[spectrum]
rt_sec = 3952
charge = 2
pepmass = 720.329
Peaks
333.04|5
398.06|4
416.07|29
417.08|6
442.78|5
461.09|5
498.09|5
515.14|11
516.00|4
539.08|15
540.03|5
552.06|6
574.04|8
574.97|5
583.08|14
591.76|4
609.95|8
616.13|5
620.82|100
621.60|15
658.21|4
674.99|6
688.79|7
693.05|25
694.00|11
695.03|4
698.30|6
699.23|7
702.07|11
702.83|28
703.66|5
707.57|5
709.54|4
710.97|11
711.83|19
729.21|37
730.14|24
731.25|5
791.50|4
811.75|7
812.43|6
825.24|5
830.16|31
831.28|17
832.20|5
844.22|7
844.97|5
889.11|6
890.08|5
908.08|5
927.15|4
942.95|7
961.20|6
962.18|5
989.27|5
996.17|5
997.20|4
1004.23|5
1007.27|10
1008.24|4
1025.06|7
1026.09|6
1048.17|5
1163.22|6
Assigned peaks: y2+ +WK (333.04) | y6+ (729.21) | y7+ +T (830.16) | y7++ (416.07) | y8+ +M (961.20) | y9+ +S (1048.17) | y10+ +D (1163.22) | b5+ (609.95) | b4-H2O+ (461.09) | b6-H2O+ (693.05) | b6-H2O+ isotope (694.00) | y7+ isotope (831.28)
Proposed peptide: EFDSMTPLDAWK
Estimated probability: 0.99
Mods: none; Formula: C65H94N14O21S; Calculated mass: 1438.6439 Da; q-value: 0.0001

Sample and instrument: The proteins were cleaved with trypsin. Fragmentation by CID. Fragments were measured at unit resolution, so match them within 0.5 m/z.